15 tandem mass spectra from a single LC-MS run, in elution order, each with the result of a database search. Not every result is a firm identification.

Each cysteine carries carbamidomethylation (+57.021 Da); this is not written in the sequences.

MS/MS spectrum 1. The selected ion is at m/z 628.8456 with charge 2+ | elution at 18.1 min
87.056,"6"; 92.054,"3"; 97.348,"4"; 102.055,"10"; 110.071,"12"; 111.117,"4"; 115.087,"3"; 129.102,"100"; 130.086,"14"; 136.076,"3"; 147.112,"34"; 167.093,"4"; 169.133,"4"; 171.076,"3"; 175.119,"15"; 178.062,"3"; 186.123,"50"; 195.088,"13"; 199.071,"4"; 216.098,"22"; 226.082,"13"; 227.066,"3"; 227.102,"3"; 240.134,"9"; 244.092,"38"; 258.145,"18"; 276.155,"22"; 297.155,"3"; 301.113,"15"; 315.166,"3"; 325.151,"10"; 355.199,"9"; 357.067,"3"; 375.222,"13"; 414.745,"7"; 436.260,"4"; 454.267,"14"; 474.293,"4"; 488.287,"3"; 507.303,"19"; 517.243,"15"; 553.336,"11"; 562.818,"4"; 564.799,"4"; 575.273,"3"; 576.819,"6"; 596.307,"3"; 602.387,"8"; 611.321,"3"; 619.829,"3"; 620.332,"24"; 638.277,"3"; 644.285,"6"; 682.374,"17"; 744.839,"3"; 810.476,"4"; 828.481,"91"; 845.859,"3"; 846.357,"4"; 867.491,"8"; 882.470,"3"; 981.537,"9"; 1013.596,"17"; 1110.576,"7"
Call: unassigned

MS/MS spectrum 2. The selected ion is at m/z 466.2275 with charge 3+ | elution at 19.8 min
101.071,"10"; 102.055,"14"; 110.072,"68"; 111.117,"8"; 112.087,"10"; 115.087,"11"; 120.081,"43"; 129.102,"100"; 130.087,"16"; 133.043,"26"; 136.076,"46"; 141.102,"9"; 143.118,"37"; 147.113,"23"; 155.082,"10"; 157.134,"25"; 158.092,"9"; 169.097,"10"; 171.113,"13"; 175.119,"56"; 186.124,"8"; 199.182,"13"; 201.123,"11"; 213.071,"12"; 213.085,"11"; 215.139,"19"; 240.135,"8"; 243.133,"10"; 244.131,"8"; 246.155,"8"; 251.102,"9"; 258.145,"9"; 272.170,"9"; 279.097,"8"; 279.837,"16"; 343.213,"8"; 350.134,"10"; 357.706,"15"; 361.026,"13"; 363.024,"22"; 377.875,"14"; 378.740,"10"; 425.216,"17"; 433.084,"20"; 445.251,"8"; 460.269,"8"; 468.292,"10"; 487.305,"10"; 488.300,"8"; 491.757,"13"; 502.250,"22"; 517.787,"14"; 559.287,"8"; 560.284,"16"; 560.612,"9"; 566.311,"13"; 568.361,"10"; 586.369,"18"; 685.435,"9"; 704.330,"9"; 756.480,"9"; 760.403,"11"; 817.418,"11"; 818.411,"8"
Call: unknown

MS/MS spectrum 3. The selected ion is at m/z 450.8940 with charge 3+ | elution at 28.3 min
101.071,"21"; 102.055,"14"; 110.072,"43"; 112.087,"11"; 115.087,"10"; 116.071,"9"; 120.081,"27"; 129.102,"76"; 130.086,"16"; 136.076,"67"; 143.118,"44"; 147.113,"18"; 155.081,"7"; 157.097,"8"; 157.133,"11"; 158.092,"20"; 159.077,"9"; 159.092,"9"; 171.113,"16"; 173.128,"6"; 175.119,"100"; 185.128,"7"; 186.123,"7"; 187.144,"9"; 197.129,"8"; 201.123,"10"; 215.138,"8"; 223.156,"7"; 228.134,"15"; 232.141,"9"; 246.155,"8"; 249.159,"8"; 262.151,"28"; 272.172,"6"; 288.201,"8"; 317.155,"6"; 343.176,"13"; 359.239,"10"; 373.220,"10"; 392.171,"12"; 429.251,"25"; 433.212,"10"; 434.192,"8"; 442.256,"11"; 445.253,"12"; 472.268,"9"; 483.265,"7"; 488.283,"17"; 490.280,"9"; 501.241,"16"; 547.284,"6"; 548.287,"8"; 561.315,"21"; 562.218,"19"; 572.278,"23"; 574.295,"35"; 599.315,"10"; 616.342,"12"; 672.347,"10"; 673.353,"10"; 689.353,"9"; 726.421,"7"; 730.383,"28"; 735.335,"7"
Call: SRGAEAYQELAR (90%)
Mass error: -6.4 ppm | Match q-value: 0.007
Peaks accounted for: y1 = 175.119, immonium Y = 136.076, b6 = 572.278, immonium Q = 101.071, y1-NH3 = 158.092, y4 = 488.283, b5 = 501.241, immonium E = 102.055, y5 = 616.342, immonium R-NH3 = 112.087, y3 = 359.239, y5-NH3 = 599.315, y2 = 246.155, b7 = 735.335

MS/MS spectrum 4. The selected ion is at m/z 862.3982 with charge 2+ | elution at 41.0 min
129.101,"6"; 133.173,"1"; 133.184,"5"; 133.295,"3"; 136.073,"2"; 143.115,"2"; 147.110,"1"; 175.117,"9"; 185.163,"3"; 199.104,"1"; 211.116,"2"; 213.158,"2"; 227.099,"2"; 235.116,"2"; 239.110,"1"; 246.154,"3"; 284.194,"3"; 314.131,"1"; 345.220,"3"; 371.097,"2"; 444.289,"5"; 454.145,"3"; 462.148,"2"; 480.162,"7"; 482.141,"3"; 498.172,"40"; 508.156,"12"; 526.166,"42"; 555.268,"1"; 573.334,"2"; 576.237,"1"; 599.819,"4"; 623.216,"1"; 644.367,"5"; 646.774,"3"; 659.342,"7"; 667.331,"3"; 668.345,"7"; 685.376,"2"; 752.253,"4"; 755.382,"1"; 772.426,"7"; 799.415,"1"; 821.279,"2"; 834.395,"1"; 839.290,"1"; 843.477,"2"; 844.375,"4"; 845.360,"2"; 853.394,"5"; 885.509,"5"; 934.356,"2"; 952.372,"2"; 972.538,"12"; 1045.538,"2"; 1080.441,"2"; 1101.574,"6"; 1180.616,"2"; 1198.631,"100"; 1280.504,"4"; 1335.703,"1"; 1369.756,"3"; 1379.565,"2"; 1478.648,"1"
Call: unassigned

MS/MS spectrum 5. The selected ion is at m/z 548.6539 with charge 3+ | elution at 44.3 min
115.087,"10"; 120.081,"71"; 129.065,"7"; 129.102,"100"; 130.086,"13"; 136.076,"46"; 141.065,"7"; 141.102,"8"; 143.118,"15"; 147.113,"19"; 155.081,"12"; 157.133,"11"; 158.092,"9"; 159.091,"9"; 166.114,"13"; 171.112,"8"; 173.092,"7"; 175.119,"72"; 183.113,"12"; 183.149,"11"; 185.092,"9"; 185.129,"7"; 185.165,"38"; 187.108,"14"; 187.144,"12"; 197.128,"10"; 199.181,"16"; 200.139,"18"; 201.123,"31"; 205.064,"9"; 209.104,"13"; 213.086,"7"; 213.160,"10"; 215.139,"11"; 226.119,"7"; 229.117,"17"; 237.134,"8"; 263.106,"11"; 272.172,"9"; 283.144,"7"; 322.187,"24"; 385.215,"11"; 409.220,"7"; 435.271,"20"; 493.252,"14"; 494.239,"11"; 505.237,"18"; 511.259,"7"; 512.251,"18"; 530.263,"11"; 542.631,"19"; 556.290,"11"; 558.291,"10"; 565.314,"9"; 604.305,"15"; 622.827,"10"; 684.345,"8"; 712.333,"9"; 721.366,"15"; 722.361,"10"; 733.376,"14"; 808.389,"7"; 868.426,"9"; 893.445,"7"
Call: not identified

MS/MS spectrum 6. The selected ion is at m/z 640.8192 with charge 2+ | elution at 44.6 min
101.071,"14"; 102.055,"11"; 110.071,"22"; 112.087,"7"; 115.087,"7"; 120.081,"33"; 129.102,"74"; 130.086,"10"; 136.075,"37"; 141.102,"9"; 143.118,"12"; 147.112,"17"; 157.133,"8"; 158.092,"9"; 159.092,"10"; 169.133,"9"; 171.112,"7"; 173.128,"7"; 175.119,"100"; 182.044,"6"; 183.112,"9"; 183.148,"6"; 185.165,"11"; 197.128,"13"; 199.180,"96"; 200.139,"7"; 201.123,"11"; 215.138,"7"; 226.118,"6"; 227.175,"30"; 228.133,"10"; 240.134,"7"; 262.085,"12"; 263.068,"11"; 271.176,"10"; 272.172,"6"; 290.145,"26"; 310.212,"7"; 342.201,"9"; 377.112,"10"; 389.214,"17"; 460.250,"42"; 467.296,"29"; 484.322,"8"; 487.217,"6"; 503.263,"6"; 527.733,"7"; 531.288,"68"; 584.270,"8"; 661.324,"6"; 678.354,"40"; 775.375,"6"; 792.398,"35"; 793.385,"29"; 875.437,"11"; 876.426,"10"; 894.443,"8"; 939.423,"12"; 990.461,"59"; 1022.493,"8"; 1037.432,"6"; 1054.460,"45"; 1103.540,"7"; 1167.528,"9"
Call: ILDEWGPDHAK (55%)
Peaks accounted for: a2 = 199.180, y1-H2O = 129.102, y9 = 1054.460, b2 = 227.175, b7-H2O = 793.385, immonium H = 110.071, y1 = 147.112, y8 = 939.423, y2-NH3 = 201.123, immonium E = 102.055, y1-NH3 = 130.086, immonium W = 159.092, b3 = 342.201, y10 = 1167.528, y10++ = 584.270, y2-H2O = 200.139, y9++ = 527.733, y9-NH3 = 1037.432

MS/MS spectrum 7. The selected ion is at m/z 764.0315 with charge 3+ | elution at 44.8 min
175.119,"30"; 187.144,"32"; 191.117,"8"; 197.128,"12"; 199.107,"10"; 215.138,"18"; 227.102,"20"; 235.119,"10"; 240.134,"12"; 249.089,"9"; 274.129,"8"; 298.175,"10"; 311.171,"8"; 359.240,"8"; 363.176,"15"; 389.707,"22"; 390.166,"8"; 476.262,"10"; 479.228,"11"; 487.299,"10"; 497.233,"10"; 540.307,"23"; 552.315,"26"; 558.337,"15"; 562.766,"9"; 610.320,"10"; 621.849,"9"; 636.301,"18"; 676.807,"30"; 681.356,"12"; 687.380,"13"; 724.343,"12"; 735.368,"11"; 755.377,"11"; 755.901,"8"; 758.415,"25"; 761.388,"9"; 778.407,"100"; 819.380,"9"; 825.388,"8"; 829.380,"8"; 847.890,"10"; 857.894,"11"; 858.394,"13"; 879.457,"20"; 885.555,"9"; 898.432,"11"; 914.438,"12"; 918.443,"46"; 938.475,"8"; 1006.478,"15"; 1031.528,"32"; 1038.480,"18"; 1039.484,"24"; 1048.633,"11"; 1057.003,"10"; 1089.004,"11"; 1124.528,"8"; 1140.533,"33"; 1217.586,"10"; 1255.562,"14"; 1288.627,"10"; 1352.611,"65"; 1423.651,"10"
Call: LDSFFFRNM(ox)AFAKDFFDR (60%)
Peaks accounted for: b15-H2O++ = 918.443, y1 = 175.119, y14++ = 914.438, y17++ = 1089.004, y7 = 898.432, y17-CH4SO++ = 1057.003

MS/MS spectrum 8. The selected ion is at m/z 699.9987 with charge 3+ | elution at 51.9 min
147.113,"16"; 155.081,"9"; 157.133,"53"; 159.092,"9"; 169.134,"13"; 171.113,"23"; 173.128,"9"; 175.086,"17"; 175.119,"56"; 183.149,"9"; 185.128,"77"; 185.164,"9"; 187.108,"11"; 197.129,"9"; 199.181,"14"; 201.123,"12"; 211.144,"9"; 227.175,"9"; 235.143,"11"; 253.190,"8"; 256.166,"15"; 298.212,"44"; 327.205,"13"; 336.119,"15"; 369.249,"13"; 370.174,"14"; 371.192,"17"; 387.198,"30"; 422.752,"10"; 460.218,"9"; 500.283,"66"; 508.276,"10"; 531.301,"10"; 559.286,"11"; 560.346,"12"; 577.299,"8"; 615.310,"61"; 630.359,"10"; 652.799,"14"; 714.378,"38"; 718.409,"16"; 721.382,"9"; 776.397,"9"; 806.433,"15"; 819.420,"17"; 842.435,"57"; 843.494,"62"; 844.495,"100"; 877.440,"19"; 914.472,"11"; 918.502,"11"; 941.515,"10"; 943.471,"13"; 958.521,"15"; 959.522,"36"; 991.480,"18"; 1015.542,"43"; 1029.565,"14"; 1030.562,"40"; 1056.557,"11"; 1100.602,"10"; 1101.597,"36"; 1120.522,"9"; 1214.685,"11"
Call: unassigned

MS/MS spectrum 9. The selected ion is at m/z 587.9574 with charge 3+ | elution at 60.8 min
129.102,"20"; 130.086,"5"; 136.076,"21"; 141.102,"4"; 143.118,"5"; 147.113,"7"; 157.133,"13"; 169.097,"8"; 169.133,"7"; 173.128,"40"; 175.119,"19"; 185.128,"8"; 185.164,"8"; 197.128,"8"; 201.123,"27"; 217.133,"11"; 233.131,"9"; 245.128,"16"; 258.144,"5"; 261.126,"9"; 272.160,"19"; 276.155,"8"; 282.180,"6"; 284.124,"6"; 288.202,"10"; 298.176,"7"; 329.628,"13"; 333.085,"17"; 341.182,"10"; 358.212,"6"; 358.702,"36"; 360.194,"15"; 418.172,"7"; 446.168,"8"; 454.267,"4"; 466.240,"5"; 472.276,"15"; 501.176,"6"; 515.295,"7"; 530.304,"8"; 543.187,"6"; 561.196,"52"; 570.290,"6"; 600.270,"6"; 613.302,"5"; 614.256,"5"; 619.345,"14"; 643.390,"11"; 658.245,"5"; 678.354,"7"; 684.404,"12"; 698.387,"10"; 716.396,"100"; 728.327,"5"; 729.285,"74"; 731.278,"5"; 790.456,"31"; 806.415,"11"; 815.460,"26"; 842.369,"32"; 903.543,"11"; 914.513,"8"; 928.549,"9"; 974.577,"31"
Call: no reliable match

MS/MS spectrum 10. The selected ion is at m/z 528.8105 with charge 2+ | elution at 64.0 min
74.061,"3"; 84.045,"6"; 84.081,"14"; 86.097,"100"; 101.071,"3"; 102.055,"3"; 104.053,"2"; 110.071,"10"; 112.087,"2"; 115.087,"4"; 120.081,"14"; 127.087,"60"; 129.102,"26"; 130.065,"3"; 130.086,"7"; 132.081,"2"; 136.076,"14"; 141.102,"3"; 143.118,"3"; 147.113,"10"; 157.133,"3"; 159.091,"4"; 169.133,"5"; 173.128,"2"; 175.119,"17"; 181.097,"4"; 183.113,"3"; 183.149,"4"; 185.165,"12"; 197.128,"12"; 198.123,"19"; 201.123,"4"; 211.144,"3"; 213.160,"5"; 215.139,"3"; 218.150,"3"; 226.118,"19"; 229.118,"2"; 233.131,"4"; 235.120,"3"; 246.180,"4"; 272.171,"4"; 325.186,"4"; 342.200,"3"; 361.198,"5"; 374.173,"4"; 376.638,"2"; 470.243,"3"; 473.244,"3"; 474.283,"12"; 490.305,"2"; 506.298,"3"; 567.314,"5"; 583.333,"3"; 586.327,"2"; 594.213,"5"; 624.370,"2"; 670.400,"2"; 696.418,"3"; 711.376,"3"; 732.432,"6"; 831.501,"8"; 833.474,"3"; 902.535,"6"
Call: unassigned

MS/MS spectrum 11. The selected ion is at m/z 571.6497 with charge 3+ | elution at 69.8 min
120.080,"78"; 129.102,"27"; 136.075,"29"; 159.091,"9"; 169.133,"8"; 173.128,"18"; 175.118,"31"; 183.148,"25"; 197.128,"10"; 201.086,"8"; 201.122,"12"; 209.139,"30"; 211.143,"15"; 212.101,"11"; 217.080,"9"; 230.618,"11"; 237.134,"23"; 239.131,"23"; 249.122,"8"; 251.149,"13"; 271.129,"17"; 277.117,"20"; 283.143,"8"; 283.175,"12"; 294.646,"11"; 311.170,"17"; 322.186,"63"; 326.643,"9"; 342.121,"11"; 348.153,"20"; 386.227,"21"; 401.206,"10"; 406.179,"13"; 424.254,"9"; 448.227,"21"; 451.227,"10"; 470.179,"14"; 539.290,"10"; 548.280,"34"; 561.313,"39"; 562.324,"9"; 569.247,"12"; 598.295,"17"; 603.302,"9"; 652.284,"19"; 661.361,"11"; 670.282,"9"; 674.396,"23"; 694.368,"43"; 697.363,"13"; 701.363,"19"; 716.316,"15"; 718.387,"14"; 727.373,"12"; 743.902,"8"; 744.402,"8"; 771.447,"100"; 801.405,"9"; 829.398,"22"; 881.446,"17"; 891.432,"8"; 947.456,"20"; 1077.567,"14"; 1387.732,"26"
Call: not identified

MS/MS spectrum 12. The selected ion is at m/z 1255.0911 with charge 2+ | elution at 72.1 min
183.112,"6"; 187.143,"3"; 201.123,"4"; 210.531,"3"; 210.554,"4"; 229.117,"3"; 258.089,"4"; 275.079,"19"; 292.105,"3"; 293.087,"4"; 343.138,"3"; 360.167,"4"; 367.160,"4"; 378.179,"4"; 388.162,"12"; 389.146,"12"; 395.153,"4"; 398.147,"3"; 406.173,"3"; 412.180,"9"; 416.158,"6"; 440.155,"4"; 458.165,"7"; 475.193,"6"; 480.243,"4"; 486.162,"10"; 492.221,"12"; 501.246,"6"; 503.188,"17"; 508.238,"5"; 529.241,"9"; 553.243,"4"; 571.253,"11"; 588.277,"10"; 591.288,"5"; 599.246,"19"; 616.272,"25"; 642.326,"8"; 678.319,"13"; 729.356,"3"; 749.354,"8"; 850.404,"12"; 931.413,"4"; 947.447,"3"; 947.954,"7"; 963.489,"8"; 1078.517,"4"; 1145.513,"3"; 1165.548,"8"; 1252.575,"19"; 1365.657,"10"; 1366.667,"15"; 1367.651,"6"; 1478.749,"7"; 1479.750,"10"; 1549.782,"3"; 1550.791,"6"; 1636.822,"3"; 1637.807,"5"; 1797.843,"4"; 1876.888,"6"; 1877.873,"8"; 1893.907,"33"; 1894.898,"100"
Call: unknown

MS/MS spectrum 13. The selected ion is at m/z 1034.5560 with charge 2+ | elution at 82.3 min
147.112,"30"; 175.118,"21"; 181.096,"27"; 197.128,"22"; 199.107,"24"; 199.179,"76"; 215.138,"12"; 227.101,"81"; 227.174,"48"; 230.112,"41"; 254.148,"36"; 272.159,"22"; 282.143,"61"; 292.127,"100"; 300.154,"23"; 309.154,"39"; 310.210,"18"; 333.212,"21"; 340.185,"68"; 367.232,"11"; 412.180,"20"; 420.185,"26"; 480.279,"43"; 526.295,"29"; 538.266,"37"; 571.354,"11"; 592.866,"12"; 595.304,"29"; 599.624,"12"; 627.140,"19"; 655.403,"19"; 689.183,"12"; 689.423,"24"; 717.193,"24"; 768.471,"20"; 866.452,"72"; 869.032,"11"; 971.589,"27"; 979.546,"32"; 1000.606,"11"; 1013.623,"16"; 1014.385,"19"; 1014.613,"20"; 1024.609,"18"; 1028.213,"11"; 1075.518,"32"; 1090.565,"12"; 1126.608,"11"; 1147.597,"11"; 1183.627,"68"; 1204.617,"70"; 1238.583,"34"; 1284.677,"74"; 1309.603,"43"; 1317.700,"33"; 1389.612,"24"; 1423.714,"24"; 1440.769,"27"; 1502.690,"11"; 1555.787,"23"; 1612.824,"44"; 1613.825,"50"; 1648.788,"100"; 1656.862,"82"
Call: no confident match

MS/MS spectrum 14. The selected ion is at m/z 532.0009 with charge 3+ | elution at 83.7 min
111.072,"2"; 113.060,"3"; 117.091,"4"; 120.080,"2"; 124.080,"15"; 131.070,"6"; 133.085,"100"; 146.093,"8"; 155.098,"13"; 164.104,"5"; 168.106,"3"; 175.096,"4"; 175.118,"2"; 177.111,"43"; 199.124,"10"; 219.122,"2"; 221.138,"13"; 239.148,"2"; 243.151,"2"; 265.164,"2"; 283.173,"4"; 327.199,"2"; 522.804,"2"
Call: unidentified

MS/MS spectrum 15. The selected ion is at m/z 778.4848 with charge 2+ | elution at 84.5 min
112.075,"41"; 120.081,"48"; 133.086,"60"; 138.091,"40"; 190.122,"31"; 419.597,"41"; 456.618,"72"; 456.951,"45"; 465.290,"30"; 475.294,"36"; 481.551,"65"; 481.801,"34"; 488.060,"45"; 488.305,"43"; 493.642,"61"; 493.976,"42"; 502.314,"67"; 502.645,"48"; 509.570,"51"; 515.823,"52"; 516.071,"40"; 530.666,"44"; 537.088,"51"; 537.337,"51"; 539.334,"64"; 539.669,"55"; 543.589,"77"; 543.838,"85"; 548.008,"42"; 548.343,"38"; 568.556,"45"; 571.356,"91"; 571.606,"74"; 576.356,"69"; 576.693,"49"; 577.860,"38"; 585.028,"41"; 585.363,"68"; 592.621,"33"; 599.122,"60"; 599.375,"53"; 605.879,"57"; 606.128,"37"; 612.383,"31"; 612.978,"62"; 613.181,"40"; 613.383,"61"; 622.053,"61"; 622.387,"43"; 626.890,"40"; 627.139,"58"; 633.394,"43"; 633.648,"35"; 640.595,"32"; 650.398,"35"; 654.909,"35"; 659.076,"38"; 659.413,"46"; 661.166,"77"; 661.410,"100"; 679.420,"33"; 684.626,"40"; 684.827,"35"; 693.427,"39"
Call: ETLKLLRGLFPIR (45%)
Peaks accounted for: b5 = 585.363, immonium F = 120.081, b10-NH3++ = 577.860

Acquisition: Species: Moorella thermoacetica ATCC 39073. Sample details: strain: ATCC 39073; material: spores; treatment: sporulation at 55 °C; medium: meat liver agar; extract: total spore protein extract. Protein digestion was performed with trypsin. The mass spectrometer used was Exactive Plus, with HCD as the fragmentation method.